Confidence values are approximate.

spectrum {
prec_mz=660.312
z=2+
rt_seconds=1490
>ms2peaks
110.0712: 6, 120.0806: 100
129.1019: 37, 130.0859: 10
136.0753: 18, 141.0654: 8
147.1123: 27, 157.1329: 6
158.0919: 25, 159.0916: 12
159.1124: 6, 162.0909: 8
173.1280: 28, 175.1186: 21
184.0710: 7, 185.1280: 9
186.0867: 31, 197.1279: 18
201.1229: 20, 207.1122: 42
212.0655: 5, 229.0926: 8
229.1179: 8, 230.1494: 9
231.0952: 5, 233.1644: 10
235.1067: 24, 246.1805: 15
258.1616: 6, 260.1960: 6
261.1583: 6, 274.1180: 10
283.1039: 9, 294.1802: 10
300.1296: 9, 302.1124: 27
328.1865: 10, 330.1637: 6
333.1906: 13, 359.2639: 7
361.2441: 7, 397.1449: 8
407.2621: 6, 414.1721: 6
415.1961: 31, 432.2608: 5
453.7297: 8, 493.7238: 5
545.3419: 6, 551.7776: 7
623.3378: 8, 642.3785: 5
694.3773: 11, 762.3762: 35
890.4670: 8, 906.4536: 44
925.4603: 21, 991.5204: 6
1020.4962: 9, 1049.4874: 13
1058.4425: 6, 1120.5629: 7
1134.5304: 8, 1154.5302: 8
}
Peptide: NANNPDASELFK
Assignment confidence: 0.99
Formula: C56H86N16O21
Theoretical neutral mass: 1318.6153 Da
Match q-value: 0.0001
Neutral mass: 1318.609 Da
Order not fixed by the main ion series: N1-A2, P5-D6, S8-E9
Peak labels: 120.0806 -> imm(F), 129.1019 -> y1-H2O, 130.0859 -> y1-NH3, 147.1123 -> y1, 158.0919 -> a2, 186.0867 -> b2, 283.1039 -> b3-NH3, 294.1802 -> y2, 300.1296 -> b3, 330.1637 -> internal SEL, 397.1449 -> b4-NH3, 407.2621 -> y3, 414.1721 -> b4, 453.7297 -> y8(2+), 623.3378 -> y5, 694.3773 -> y6, 906.4536 -> y8, 1020.4962 -> y9, 1134.5304 -> y10

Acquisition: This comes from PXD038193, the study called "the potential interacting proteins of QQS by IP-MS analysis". Species of origin: Arabidopsis thaliana. The sample: material: anthers; time: flower stage 12-15; genotype: QQS overexpression (35S:QQS-Flag); extract: anti-FLAG immunoprecipitation. The enzyme used for digestion was trypsin. These are HCD spectra acquired on LTQ.